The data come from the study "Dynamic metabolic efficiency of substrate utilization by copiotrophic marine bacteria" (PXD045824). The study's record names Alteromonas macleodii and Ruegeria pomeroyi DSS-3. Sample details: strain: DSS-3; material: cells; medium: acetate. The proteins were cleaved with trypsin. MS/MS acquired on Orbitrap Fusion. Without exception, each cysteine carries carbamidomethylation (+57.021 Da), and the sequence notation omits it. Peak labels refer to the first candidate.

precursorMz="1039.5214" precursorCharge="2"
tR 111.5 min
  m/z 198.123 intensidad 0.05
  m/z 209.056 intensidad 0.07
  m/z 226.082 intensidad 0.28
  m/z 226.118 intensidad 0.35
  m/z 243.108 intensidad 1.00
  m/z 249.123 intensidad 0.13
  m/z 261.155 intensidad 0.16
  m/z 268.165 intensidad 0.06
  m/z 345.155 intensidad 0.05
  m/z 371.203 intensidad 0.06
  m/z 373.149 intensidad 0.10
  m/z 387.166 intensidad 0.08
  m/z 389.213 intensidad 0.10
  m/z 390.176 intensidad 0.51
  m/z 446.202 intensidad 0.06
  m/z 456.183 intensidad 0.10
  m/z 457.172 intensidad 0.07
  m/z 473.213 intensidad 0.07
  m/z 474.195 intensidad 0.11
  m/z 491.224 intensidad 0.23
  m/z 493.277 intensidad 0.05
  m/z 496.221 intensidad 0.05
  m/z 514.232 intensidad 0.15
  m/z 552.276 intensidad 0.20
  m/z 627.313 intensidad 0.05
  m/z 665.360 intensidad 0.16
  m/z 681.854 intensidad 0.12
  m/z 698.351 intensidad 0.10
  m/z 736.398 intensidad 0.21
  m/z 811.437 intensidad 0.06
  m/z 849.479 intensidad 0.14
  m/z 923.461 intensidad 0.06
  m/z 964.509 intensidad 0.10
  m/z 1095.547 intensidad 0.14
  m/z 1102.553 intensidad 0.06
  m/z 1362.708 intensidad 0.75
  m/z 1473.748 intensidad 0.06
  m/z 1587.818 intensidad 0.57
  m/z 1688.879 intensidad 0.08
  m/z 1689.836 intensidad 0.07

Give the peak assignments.
| m/z | ion |
|---|---|
| 198.123 | PQ-CO internal |
| 226.082 | b2-NH3 |
| 226.118 | PQ internal |
| 243.108 | b2 |
| 249.123 | FT internal |
| 261.155 | y3 |
| 268.165 | PGI internal |
| 371.203 | y4-H2O |
| 373.149 | b3-NH3 |
| 389.213 | y4 |
| 390.176 | b3 |
| 473.213 | b4-H2O |
| 474.195 | b4-NH3 |
| 491.224 | b4 |
| 493.277 | PQPGI internal |
| 514.232 | PGIMD internal |
| 552.276 | y5 |
| 627.313 | PGIMDI internal |
| 665.360 | y6 |
| 681.854 | y13²⁺ |
| 736.398 | y7 |
| 849.479 | y8 |
| 964.509 | y9 |
| 1095.547 | y10 |
| 1362.708 | y13 |
| 1473.748 | y14-NH3 |
| 1587.818 | y15 |
| 1688.879 | y16 |
| 1689.836 | b15 |

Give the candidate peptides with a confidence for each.
* NQFTPQPGIMDIALYQGGK (prob. 99%)